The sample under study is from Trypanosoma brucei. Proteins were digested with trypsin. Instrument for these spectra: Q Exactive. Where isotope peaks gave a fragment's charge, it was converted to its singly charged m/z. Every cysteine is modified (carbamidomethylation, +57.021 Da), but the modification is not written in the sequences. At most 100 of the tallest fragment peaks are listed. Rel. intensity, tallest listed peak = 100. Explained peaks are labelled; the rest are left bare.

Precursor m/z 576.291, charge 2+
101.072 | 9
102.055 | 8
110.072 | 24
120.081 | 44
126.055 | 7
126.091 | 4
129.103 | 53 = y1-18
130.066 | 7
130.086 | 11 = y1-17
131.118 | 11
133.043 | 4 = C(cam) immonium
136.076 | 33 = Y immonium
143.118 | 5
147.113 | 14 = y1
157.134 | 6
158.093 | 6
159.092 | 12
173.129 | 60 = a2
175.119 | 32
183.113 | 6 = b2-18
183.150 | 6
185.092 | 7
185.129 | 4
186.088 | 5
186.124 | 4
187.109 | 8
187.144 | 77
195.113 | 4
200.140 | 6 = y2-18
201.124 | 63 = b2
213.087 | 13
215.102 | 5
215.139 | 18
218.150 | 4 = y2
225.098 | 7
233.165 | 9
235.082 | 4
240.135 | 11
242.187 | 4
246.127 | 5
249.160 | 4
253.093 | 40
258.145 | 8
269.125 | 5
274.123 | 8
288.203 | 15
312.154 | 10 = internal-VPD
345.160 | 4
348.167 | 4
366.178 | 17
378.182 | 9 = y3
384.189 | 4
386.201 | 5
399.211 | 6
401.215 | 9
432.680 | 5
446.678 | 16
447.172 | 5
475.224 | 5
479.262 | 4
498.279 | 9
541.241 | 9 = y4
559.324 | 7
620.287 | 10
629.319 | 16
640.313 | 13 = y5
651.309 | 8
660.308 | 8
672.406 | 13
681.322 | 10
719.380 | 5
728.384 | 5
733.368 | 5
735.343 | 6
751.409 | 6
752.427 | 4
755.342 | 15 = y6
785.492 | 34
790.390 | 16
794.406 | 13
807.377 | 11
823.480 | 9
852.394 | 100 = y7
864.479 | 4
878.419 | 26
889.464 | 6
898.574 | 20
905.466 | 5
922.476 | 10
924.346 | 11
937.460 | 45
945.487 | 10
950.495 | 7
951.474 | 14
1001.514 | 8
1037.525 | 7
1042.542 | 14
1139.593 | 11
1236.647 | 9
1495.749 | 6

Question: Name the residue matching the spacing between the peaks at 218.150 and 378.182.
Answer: Peak-to-peak difference 160.032; matches cysteine (C) with carbamidomethylation, residue mass 160.031.

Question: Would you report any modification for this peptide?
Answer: No reportable modification.

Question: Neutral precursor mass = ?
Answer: 1150.567 Da; that is (m/z − 1.00728) times 2.

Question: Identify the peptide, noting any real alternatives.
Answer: SIVPDVYCAK (confidence 99%)

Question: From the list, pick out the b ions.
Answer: b2.

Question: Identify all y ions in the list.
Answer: y1, y2, y3, y4, y5, y6 and y7.